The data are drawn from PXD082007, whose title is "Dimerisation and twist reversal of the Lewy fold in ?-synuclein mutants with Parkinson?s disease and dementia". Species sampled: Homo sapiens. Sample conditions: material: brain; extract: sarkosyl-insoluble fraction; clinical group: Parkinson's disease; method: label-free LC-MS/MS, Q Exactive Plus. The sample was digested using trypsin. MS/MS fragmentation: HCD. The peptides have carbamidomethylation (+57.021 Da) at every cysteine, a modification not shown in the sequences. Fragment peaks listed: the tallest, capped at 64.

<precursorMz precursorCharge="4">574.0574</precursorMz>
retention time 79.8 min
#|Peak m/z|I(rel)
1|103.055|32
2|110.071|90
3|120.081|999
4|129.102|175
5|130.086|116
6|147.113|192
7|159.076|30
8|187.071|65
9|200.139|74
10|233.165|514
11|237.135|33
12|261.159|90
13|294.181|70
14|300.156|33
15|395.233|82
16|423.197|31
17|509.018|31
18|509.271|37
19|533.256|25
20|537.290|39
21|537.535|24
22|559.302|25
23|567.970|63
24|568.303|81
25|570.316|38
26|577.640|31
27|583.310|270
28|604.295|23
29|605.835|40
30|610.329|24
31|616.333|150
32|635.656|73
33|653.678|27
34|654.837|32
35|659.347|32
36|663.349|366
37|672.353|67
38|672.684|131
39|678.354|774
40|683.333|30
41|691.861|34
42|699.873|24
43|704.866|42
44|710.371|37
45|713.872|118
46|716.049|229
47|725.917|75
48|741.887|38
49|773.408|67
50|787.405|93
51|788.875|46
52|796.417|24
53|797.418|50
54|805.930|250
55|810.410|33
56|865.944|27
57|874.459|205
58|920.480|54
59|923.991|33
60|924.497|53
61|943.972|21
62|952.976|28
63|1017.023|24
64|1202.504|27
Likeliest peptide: FLGEVHCGTNVRRKPFTFK (99%)
PTMs: only the fixed ones; Calculated mass: 2292.1950 Da; Error: +2.4 ppm; Bonds covered: 10 of 18; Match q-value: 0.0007; Protein match: Protein-arginine deiminase type-2 (PADI2, Q9Y2J8); Residues: 641-659; Taxon: Homo sapiens; Residues the ladder does not order: G8-F16
Peaks accounted for:
110.071: imm(H)
120.081: imm(F)
129.102: y1-H2O
130.086: y1-NH3
147.113: y1
159.076: int GT
187.071: int GE
233.165: a2
237.135: int VH
261.159: b2
294.181: y2
300.156: int LGE
395.233: y3
423.197: int GEVH
509.018: y17 4+
509.271: y17 4+ M+1
537.290: y18 4+
583.310: y14 3+
616.333: y15 3+
659.347: y16 3+
678.354: y17 3+
716.049: y18 3+
725.917: y12 2+
797.418: y13-NH3 2+
805.930: y13 2+
865.944: y14-NH3 2+
874.459: y14 2+
923.991: y15 2+
924.497: y15 2+ M+1
1017.023: y17 2+